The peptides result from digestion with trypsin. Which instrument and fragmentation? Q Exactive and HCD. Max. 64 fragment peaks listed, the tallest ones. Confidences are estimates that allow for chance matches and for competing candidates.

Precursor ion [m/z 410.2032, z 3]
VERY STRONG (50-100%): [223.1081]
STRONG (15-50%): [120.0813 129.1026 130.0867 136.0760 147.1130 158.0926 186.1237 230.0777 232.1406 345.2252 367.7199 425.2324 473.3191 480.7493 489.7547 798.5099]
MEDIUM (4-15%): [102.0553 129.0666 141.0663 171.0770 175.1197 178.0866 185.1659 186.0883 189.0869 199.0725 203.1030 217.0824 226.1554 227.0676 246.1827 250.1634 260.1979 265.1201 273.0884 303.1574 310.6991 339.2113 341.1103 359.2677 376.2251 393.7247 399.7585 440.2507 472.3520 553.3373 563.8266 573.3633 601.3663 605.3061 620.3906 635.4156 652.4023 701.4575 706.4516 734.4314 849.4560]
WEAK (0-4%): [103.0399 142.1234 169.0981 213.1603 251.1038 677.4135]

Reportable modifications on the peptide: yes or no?
The answer is no.

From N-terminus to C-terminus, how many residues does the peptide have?
The peptide has 11 residues.

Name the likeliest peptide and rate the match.
SYEDGGFKIGR (99%)

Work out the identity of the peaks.
  175.1197 y1+
  232.1406 y2+
  345.2252 y3+
  473.3191 y4+
  620.3906 y5+
  310.6991 y5++
  677.4135 y6+
  339.2113 y6++
  734.4314 y7+
  367.7199 y7++
  849.4560 y8+
  425.2324 y8++
  489.7547 y9++
  251.1038 b2+
  158.0926 y1-NH3+
  480.7493 y9-H2O++
  223.1081 a2+
  230.0777 int(DGG)
  102.0553 E immonium
  120.0813 F immonium
  136.0760 Y immonium
Another precursor seems to contribute: TDNVPKVDIVK, 3+, precursor 409.90. Ions: y1+ 147.1130, b2+ 217.0824, y2+ 246.1827, y3+ 359.2677, y5+ 573.3633, y6+ 701.4575, y7+ 798.5099